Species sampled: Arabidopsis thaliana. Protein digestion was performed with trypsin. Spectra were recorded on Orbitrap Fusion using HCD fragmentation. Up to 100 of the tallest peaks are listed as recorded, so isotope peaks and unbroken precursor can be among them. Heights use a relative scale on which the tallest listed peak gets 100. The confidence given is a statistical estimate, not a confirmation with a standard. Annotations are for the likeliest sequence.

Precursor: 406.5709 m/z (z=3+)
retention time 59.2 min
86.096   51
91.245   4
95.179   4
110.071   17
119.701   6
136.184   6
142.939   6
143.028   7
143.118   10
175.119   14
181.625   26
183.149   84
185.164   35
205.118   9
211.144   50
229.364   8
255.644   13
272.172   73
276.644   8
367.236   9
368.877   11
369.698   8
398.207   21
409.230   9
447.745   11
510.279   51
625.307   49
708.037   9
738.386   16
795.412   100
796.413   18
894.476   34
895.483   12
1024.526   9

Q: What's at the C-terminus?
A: Arginine [R].

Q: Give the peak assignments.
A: 795.412 = y7+ | 183.149 = a2+ | 272.172 = y2+ | 510.279 = y4+ | 86.096 = imm(L/I) | 211.144 = b2+ | 625.307 = y5+ | 894.476 = y8+ | 398.207 = y7++ | 796.413 = y7+ iso1 | 110.071 = imm(H) | 738.386 = y6+ | 175.119 = y1+ | 255.644 = y4++ | 895.483 = y8+ iso1 | 368.877 = y10+++ | 447.745 = y8++ | 205.118 = y3++ | 409.230 = y3+ | 367.236 = int. PLVG | 369.698 = y6++

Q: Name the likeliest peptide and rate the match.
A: IPLVGLDTHPR (confident)